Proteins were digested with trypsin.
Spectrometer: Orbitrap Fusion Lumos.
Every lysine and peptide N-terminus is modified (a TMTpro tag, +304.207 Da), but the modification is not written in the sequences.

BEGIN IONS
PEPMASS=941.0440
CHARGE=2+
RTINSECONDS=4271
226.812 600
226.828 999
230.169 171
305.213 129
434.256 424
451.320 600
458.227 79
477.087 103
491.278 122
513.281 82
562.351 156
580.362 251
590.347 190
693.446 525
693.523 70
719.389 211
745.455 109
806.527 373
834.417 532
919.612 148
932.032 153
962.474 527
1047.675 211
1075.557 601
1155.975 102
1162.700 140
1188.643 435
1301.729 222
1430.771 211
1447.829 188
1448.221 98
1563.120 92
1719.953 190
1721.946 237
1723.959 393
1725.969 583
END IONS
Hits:
1) EGVEDQLILEK (prob. 99%)
Modified residues: only the fixed ones; Theoretical neutral mass: 1880.0752 Da; Error: -0.9 ppm; Intensity explained: 62%; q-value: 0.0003; Measured neutral mass: 1880.073 Da
Assigned peaks: intact tag at 305.213, b1 at 434.256, y1 at 451.320, b2 at 491.278, a3 at 562.351, y2 at 580.362, b3 at 590.347, y3 at 693.446, b4 at 719.389, y4 at 806.527, b5 at 834.417, y5 at 919.612, p-H2O++ at 932.032, b6 at 962.474, y6 at 1047.675, b7 at 1075.557, y7 at 1162.700, b8 at 1188.643, b9 at 1301.729, b10 at 1430.771, y10 at 1447.829